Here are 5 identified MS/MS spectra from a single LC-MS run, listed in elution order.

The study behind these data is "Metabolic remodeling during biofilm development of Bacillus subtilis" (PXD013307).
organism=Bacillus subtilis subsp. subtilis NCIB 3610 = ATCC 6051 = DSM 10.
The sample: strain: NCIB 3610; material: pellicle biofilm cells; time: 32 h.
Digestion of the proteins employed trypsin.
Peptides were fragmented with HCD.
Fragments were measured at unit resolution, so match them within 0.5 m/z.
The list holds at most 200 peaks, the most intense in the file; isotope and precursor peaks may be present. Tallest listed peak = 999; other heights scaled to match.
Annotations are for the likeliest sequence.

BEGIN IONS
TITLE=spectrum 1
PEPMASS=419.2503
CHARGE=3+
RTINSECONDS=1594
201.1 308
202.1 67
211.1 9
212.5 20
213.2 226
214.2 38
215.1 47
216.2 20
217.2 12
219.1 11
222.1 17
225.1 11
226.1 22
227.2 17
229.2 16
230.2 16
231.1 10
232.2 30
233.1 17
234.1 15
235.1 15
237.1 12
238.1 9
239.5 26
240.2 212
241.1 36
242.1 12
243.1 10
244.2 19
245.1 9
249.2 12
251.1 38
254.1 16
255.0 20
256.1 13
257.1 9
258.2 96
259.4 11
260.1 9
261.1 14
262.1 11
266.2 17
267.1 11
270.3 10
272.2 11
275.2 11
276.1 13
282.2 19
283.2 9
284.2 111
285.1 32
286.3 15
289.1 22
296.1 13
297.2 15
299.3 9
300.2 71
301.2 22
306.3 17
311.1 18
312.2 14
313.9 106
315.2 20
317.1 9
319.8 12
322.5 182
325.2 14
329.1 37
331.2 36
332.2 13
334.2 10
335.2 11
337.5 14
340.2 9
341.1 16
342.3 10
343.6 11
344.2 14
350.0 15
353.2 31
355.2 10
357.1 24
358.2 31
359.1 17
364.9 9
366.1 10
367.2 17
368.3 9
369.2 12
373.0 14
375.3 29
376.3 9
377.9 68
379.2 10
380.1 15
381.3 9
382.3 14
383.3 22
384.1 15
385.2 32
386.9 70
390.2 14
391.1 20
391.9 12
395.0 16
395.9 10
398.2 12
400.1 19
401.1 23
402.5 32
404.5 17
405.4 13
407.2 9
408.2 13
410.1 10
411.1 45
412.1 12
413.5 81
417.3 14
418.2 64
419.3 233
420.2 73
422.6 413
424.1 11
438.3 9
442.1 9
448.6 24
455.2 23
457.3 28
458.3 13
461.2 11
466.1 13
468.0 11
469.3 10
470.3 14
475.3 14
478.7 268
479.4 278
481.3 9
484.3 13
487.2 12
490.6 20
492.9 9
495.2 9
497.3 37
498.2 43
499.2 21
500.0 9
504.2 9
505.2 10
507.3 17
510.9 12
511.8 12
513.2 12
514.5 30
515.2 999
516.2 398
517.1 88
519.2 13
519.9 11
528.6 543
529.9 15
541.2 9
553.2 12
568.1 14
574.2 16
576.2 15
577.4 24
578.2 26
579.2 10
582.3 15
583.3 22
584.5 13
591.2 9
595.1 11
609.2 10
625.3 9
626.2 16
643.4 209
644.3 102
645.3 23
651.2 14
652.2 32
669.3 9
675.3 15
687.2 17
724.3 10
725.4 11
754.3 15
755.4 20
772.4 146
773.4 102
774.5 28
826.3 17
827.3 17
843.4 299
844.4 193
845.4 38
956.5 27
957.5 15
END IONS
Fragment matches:
232.2 y2 +GR
331.2 y3 +V
515.2 y5 +PS
643.4 y6 +K
322.5 y6²⁺
772.4 y7 +E
843.4 y8 +A
422.6 y8²⁺
956.5 y9 +L
478.7 y9²⁺
528.6 y10²⁺ +V
201.1 b2 +TV
300.2 b3 +V
401.1 y4-NH3
497.3 y5-H2O
498.2 y5-NH3
258.2 y5²⁺ or y7³⁺
516.2 y5 isotope
644.3 y6 isotope
844.4 y8 isotope
957.5 y9 isotope
Peptide candidates:
* TVVLAEKPSVGR (prob. 0.99)
Precursor error: -0.4 ppm

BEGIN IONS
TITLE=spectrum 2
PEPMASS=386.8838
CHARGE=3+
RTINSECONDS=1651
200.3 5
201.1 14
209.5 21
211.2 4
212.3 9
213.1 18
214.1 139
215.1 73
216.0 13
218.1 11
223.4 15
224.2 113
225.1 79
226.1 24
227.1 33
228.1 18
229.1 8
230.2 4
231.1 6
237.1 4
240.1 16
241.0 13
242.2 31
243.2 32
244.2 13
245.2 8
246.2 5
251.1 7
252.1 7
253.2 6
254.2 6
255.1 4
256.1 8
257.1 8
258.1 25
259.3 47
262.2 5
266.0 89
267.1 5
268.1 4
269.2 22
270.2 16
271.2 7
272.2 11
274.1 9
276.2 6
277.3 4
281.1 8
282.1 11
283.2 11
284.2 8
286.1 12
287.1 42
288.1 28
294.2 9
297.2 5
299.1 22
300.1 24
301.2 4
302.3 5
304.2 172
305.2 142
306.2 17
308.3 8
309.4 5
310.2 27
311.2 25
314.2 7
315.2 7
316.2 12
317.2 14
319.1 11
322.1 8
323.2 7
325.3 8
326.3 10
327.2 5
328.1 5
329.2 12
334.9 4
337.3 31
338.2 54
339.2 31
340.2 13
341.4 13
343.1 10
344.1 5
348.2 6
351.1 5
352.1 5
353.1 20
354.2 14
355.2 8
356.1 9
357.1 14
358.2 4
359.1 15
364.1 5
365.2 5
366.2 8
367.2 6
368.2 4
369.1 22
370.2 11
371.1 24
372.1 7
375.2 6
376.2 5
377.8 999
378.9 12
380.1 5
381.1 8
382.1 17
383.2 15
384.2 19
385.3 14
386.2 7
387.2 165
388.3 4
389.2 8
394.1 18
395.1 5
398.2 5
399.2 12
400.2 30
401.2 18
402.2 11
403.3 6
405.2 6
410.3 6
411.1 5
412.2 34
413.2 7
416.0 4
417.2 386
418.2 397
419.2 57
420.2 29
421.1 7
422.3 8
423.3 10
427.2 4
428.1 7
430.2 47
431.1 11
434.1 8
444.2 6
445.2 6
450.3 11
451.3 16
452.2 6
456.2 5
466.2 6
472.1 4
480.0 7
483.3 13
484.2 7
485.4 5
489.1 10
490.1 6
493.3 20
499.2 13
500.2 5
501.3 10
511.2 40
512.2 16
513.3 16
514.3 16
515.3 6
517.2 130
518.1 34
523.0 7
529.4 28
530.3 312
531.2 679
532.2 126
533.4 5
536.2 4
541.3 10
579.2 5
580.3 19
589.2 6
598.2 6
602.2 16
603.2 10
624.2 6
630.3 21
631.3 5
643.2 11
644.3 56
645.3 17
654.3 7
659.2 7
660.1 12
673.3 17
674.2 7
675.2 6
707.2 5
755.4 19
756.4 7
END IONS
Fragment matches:
517.2 y5
630.3 y6 +L
430.2 b5
287.1 y3-H2O
242.2 b3-H2O
299.1 b4-H2O
412.2 b5-H2O
413.2 b5-H2O isotope
431.1 b5 isotope
518.1 y5 isotope
631.3 y6 isotope
Peptide candidates:
* TASGIVLPDSAK (prob. 0.90)
Precursor error: +0.3 ppm

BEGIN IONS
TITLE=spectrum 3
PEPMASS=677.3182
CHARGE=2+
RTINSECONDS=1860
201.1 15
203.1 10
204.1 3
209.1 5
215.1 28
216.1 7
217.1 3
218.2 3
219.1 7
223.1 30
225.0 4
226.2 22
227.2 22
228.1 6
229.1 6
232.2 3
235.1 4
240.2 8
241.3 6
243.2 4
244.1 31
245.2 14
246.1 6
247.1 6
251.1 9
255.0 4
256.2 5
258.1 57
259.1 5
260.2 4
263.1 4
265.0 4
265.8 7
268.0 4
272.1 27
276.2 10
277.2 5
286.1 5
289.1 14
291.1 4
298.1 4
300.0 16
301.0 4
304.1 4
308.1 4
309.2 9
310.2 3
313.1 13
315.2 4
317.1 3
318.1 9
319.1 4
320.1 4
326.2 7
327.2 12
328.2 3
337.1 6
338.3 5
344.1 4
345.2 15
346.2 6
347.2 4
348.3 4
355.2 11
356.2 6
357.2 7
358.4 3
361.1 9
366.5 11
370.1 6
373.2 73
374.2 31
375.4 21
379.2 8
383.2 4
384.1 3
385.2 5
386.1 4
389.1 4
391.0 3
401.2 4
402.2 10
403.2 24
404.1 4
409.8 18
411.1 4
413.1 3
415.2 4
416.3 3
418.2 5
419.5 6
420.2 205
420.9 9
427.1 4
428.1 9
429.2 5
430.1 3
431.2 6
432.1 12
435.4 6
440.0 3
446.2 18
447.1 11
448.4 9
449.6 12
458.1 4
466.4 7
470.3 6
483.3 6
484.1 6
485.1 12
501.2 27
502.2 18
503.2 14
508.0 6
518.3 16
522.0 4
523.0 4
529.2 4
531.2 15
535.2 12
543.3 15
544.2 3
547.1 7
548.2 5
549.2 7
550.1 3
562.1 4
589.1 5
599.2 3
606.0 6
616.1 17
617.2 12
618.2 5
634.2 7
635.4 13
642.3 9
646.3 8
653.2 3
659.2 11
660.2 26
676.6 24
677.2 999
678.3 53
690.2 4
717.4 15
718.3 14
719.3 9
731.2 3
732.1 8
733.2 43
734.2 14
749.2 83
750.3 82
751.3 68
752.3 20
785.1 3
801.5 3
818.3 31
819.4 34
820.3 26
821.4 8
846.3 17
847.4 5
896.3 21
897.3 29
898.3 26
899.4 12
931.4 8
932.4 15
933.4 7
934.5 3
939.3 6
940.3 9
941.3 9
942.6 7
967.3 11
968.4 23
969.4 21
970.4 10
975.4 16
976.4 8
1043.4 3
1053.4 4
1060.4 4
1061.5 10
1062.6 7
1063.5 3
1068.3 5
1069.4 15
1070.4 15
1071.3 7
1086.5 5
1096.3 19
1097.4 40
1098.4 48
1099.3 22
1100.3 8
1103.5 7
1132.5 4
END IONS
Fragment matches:
289.1 y2 +NR
402.2 y3 +L
531.2 y4 +E
646.3 y5 +D
733.2 y6 +S
846.3 y7 +I
1103.5 y9 +QE
251.1 b2 +SY
379.2 b3 +Q
272.1 y2-NH3
223.1 a2
734.2 y6 isotope
847.4 y7 isotope
Peptide candidates:
* SYQEISDELNR (prob. 0.90)
Precursor error: +0.8 ppm

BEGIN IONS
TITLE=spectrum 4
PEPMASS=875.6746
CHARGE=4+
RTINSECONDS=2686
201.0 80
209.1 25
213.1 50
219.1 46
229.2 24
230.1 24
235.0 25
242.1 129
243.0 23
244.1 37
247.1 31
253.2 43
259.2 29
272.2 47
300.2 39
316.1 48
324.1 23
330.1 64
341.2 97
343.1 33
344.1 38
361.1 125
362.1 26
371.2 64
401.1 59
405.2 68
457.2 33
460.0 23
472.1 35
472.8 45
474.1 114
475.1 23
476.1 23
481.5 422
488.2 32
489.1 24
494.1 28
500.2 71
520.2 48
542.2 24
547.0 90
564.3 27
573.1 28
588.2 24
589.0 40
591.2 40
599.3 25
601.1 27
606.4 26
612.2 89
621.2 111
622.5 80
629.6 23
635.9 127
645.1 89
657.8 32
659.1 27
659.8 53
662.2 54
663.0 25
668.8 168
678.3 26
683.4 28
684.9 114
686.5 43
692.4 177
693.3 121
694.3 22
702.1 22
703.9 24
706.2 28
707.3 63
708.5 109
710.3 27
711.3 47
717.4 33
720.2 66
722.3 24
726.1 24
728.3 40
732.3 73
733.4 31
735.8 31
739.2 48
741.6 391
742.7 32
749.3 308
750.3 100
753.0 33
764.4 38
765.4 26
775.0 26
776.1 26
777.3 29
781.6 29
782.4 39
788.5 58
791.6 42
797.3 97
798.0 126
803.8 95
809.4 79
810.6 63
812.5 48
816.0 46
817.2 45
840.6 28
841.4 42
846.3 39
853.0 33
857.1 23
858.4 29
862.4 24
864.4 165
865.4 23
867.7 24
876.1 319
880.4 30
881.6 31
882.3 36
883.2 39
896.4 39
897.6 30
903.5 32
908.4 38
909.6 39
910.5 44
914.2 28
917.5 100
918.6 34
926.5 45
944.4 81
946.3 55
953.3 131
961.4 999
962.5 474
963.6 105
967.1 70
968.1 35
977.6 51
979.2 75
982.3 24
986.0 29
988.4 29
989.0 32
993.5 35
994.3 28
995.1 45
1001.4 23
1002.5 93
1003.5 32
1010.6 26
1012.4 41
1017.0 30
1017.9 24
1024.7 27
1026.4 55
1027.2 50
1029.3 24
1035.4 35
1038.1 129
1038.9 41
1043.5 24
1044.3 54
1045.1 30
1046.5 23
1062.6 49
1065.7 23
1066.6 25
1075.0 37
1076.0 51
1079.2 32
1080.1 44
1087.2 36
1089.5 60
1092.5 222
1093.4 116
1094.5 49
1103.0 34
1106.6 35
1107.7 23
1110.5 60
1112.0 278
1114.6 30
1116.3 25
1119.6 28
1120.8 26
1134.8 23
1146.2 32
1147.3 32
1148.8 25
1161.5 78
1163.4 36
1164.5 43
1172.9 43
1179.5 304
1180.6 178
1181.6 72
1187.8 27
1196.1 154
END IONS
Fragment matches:
361.1 y3 +GER
474.1 y4 +L
621.2 y5 +F
749.3 y6 +Q
864.4 y7 +D
961.4 y8 +P
481.5 y8²⁺
1179.5 y10 +SM
242.1 b3 +VAA
371.2 b4 +E
500.2 b5 +E
599.3 b6 +V
728.3 b7 +E
645.1 b18³⁺
1002.5 b19²⁺ +A
668.8 b19³⁺
1038.1 b20²⁺ +A
692.4 b20³⁺
741.6 b21³⁺ +M(+15.99)
944.4 y8-NH3
547.0 b10²⁺ or y9²⁺
1092.5 y9 or b10
362.1 y3 isotope
475.1 y4 isotope
750.3 y6 isotope
865.4 y7 isotope
962.5 y8 isotope
1180.6 y10 isotope
Peptide candidates:
* VAAEEVENHLLAHPAVHDAAM(+15.99)VSMPDQFLGER (prob. 0.95)
Precursor error: +0.9 ppm

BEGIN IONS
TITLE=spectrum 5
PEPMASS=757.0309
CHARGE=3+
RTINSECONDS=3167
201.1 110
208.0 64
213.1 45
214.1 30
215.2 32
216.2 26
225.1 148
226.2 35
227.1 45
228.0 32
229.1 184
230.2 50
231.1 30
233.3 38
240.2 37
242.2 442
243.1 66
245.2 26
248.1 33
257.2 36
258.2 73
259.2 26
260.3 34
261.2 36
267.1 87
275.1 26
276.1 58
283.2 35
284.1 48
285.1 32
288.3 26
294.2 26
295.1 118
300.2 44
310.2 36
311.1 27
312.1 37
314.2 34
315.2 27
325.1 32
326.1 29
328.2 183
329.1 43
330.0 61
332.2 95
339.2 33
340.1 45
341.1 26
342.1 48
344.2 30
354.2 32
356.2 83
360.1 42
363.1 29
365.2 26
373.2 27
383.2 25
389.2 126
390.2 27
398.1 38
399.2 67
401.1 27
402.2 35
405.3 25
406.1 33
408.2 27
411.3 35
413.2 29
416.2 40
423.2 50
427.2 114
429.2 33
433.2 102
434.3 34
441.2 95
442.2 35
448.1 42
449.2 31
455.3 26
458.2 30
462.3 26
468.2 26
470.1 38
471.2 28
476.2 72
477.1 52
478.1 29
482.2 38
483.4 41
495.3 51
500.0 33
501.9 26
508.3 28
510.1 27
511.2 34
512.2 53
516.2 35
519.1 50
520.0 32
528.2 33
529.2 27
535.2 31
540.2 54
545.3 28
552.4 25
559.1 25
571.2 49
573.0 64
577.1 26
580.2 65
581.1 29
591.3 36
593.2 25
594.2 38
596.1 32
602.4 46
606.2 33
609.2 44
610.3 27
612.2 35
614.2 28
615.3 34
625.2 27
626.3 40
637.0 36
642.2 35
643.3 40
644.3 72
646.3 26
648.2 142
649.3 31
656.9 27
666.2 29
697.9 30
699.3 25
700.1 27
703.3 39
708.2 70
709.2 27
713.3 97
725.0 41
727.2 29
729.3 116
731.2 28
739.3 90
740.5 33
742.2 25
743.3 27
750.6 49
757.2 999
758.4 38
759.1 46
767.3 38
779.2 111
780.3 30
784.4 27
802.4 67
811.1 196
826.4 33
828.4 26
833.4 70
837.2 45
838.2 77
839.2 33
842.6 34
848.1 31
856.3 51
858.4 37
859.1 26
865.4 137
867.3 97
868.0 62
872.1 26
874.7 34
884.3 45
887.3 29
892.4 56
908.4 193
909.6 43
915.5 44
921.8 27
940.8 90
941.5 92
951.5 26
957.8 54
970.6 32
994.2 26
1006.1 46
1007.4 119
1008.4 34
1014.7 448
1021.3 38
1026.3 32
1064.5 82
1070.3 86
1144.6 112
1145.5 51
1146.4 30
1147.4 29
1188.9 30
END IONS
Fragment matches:
363.1 y3 +TSR
476.2 y4 +I
591.3 y5 +D
648.2 y6 +G
779.2 y7 +M
892.4 y8 +I
1007.4 y9 +D
1064.5 y10 +G
865.4 y15²⁺
229.1 b2 +VE
328.2 b3 +V
427.2 b4 +V
540.2 b5 +I
811.1 b14²⁺
201.1 a2
300.2 a3
399.2 a4
649.3 y6 isotope
780.3 y7 isotope
1008.4 y9 isotope
Peptide candidates:
* VEVVIPEEYM(+15.99)GDIMGDITSR (prob. 0.98)
Precursor error: +2.4 ppm